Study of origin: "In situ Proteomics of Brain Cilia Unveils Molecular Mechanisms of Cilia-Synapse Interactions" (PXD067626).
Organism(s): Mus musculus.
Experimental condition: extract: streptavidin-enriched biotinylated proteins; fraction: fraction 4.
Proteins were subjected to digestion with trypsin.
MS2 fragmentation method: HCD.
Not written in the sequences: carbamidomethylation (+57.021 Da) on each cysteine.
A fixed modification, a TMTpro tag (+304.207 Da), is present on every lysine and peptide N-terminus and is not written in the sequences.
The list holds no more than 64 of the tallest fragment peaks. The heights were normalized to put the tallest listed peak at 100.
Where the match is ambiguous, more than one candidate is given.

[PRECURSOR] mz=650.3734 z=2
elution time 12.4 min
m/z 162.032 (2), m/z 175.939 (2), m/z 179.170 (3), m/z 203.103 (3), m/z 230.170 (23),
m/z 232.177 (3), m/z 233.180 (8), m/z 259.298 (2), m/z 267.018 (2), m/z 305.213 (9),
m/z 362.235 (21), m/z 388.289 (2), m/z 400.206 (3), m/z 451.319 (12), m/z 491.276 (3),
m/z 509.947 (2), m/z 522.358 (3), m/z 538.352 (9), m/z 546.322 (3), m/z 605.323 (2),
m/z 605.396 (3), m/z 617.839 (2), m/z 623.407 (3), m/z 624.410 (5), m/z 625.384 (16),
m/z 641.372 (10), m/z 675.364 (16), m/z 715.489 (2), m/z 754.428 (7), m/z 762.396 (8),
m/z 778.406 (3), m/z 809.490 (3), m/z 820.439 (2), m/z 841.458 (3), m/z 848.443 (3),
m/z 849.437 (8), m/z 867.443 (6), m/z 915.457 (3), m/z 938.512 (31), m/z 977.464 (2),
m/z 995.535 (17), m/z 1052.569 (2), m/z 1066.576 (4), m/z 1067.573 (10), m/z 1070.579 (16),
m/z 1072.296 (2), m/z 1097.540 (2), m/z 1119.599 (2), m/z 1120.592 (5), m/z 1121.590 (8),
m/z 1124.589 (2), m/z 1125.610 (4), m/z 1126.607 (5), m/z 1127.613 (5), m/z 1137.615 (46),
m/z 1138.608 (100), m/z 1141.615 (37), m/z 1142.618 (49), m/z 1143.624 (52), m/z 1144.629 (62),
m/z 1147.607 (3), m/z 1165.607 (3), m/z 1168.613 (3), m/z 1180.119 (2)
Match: GPSESSK (high)
Modifications: only the fixed ones
Formula: C43[13C]14H96N10[15N]4O19
Calculated monoisotopic mass: 1298.7327 Da
Cleavages seen: 6 of 6
Taxon: Mus musculus
Precursor neutral mass: 1298.732 Da
Ions assigned:
m/z 162.032 (2) [none], m/z 175.939 (2) [none], m/z 179.170 (3) [none], m/z 203.103 (3) [none], m/z 230.170 (23) [none],
m/z 232.177 (3) [none], m/z 233.180 (8) [none], m/z 259.298 (2) [none], m/z 267.018 (2) [none], m/z 305.213 (9) [intact tag],
m/z 362.235 (21) [b1], m/z 388.289 (2) [none], m/z 400.206 (3) [none], m/z 451.319 (12) [y1], m/z 491.276 (3) [none],
m/z 509.947 (2) [none], m/z 522.358 (3) [none], m/z 538.352 (9) [y2], m/z 546.322 (3) [b3], m/z 605.323 (2) [none],
m/z 605.396 (3) [none], m/z 617.839 (2) [none], m/z 623.407 (3) [none], m/z 624.410 (5) [none], m/z 625.384 (16) [y3],
m/z 641.372 (10) [p-H2O++], m/z 675.364 (16) [b4], m/z 715.489 (2) [none], m/z 754.428 (7) [y4], m/z 762.396 (8) [b5],
m/z 778.406 (3) [none], m/z 809.490 (3) [none], m/z 820.439 (2) [none], m/z 841.458 (3) [y5], m/z 848.443 (3) [none],
m/z 849.437 (8) [none], m/z 867.443 (6) [none], m/z 915.457 (3) [none], m/z 938.512 (31) [y6], m/z 977.464 (2) [none],
m/z 995.535 (17) [none], m/z 1052.569 (2) [none], m/z 1066.576 (4) [none], m/z 1067.573 (10) [none], m/z 1070.579 (16) [none],
m/z 1072.296 (2) [none], m/z 1097.540 (2) [none], m/z 1119.599 (2) [none], m/z 1120.592 (5) [none], m/z 1121.590 (8) [none],
m/z 1124.589 (2) [none], m/z 1125.610 (4) [none], m/z 1126.607 (5) [none], m/z 1127.613 (5) [none], m/z 1137.615 (46) [none],
m/z 1138.608 (100) [none], m/z 1141.615 (37) [none], m/z 1142.618 (49) [none], m/z 1143.624 (52) [none], m/z 1144.629 (62) [none],
m/z 1147.607 (3) [none], m/z 1165.607 (3) [none], m/z 1168.613 (3) [none], m/z 1180.119 (2) [none]